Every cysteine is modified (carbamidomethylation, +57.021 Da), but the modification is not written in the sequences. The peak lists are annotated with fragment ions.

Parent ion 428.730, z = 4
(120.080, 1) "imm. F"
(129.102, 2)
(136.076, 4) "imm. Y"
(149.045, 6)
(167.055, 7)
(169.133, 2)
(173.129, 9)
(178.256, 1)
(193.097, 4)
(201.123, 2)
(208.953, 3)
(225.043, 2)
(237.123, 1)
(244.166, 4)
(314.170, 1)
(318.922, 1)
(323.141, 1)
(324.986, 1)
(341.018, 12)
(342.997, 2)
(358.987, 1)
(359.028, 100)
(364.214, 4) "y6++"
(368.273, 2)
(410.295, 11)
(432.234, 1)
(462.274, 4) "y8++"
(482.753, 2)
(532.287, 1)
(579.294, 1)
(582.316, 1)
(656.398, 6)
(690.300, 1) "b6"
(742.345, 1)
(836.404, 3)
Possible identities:
1) GGHFYQVPVPLADRR (60%)
Precursor neutral mass: 1710.891 Da

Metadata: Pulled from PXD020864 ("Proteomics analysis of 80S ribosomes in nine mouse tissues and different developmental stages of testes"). In terms of species, the sample is from Mus musculus. Proteins were digested with trypsin. Instrument used: Orbitrap Fusion Lumos. Fragmentation used: HCD.